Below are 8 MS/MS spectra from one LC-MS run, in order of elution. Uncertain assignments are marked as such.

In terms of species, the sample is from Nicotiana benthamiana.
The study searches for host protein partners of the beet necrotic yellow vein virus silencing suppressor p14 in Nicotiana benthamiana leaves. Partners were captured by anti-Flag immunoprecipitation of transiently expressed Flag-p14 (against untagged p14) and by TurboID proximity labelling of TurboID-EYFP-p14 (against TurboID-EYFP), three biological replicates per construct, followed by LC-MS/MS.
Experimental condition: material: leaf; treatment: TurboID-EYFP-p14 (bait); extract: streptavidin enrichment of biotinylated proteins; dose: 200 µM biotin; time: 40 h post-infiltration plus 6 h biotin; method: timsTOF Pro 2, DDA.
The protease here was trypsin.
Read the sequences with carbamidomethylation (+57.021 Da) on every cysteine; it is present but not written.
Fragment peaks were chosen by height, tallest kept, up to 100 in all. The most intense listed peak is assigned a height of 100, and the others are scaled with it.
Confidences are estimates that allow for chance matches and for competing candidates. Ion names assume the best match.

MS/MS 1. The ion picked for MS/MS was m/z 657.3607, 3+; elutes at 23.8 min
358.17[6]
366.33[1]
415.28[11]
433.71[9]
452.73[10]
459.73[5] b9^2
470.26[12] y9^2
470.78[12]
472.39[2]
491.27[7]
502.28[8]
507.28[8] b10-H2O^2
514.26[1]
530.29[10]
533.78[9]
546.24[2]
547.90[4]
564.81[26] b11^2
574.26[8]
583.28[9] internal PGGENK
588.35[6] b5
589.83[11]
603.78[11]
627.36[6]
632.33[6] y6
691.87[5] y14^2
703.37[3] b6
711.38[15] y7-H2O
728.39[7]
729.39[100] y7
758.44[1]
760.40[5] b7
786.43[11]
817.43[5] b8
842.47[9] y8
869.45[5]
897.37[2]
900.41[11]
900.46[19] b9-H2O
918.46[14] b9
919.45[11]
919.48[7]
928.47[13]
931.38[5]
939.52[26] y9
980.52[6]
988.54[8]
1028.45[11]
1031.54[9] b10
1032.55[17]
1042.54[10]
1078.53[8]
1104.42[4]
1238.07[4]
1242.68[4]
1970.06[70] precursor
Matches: {"KQFLAN[Deamidated]GGTLPLPGGENKK": "98%"}
Measured neutral mass: 1969.060 Da

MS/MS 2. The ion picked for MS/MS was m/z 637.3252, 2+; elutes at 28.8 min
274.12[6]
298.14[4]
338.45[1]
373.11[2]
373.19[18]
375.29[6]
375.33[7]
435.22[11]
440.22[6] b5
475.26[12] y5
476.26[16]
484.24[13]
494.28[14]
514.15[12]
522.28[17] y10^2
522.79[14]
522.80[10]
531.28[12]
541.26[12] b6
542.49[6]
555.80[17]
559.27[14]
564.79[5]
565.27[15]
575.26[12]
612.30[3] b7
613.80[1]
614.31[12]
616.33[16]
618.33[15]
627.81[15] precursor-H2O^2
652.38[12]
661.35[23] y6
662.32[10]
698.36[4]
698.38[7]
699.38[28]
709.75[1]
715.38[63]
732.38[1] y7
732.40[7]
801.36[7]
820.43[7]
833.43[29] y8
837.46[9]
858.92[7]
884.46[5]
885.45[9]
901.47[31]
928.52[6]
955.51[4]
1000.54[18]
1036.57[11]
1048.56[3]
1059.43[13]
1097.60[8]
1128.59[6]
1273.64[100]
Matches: {"GGDPLTAWSAAAR with an M+1 precursor": "75%"}
Measured neutral mass: 1272.636 Da (M+1 peak)

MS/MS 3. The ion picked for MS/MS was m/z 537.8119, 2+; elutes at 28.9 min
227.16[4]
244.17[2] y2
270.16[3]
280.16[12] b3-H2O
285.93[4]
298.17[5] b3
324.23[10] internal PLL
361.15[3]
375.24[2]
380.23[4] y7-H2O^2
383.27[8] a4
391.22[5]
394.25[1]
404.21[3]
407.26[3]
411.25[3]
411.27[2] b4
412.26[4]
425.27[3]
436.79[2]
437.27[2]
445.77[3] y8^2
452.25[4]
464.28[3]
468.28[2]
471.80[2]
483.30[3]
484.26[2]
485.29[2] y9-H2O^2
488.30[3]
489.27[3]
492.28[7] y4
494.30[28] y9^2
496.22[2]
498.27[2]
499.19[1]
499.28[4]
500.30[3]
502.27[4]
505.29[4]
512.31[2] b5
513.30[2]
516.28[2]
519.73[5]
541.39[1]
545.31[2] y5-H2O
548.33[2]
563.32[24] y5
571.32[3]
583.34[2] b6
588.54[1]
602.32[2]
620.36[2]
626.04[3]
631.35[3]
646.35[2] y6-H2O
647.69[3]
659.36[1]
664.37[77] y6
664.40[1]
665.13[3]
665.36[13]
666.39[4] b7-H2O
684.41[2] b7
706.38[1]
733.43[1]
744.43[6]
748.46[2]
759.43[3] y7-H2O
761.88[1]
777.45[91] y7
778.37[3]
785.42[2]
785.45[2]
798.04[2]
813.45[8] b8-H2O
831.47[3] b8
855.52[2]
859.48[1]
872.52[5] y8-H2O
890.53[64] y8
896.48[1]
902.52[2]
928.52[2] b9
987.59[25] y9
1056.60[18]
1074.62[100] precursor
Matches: {"SPLLTATFPK": "75%"}
Measured neutral mass: 1073.609 Da

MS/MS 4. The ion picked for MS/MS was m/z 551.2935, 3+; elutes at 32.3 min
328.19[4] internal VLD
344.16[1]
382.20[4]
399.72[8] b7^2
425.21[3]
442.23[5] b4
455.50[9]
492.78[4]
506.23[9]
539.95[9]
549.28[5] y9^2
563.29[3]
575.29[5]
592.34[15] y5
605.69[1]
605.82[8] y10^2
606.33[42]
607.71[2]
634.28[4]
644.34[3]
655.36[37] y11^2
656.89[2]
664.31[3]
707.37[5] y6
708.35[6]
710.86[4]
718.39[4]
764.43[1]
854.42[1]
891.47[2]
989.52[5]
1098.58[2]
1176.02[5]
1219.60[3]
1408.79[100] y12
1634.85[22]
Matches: {"DQVVLDKFN[Deamidated]GIQFK": "99%"}
Measured neutral mass: 1650.859 Da

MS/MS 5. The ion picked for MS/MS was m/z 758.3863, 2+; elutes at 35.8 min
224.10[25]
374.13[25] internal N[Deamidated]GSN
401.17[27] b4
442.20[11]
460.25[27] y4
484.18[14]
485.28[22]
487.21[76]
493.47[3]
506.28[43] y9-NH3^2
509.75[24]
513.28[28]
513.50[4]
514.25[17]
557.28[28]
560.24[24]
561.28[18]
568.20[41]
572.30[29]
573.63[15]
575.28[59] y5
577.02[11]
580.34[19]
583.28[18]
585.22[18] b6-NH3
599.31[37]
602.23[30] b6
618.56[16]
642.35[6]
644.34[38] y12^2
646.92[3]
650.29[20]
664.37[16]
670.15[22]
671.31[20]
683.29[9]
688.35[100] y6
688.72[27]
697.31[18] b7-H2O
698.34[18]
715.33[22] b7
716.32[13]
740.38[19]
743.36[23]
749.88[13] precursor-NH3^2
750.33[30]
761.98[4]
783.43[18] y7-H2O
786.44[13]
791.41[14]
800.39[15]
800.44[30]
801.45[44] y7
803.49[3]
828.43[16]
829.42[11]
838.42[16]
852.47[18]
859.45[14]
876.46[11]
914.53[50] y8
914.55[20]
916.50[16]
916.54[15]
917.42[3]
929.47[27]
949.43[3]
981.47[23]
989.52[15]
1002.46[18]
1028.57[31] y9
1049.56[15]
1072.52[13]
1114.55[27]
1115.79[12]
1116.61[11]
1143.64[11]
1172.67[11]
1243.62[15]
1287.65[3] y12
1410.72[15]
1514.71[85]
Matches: {"DLN[Deamidated]GSNILLDGDLR": "98%"}
Measured neutral mass: 1514.758 Da

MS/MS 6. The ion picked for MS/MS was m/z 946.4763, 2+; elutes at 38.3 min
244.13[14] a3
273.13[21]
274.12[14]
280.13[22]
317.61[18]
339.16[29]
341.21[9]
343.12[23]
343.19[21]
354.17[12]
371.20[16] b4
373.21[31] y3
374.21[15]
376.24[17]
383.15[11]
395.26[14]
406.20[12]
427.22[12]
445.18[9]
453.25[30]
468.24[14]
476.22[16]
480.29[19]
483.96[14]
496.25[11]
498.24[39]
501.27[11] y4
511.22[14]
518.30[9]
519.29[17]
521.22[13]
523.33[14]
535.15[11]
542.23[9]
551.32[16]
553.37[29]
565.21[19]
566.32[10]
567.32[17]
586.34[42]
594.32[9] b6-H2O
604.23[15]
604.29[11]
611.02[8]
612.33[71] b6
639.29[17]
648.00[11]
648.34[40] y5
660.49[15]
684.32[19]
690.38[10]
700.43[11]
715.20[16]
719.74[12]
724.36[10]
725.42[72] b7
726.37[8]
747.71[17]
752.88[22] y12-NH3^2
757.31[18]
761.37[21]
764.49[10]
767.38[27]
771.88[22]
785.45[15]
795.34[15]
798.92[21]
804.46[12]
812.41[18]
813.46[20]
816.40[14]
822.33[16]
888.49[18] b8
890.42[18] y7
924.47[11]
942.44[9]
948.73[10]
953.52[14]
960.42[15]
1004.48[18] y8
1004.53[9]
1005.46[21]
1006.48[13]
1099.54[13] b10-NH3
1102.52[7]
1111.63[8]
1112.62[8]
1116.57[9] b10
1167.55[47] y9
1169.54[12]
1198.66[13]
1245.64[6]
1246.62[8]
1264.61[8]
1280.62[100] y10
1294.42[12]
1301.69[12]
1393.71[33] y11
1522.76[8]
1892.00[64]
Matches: {"N[Deamidated]GVVQLIYNNQFQPEK": "99%"}
Measured neutral mass: 1890.938 Da

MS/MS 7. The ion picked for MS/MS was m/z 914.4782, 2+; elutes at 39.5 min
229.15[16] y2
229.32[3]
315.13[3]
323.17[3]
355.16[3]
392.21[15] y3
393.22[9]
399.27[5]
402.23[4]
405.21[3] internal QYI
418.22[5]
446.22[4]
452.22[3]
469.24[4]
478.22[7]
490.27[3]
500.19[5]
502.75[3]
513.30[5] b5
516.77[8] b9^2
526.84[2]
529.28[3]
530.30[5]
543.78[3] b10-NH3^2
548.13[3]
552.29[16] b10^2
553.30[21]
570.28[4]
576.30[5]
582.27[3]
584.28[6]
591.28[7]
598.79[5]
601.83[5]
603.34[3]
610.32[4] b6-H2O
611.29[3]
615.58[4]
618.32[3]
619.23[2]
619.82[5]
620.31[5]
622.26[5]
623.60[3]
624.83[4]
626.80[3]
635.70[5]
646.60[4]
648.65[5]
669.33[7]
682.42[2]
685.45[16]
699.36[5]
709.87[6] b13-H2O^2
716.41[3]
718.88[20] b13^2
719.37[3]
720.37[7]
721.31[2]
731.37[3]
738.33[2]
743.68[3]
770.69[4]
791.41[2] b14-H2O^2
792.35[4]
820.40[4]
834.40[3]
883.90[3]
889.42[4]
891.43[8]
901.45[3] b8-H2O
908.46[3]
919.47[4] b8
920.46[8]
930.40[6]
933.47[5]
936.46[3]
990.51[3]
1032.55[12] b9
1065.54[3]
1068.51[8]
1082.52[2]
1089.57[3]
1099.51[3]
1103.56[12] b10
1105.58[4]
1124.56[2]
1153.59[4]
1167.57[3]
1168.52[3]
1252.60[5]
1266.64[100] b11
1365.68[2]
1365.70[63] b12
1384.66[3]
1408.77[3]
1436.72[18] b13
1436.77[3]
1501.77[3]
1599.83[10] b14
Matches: {"VVGEKDQYIAYVAYPL": "99%"}
Measured neutral mass: 1826.942 Da

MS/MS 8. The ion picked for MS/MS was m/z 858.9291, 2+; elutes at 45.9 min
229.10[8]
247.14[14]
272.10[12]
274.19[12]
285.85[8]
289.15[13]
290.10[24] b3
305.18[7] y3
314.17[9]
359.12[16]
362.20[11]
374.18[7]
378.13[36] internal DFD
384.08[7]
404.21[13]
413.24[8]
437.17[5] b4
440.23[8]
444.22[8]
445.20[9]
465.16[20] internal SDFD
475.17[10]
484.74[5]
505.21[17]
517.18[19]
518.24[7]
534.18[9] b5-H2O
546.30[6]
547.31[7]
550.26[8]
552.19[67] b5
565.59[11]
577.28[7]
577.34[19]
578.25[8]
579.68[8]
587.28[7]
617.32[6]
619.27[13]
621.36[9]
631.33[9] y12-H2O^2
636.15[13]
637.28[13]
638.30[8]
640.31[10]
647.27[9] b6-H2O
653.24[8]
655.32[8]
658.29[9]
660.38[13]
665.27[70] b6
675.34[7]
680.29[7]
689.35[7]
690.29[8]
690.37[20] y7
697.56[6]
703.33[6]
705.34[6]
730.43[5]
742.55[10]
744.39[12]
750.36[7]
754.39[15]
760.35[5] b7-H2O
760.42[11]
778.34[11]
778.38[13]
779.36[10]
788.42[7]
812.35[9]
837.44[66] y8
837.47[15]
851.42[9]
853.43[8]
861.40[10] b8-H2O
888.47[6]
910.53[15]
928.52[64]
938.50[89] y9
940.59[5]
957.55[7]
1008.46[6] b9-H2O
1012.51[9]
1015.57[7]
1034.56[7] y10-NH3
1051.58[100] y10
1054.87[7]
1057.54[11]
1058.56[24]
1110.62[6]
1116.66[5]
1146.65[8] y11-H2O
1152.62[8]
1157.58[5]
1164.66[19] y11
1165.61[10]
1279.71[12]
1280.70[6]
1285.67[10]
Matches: {"SSDFDLLTFNIASASK with an M+1 precursor": "99%"}
Measured neutral mass: 1715.844 Da (M+1 peak)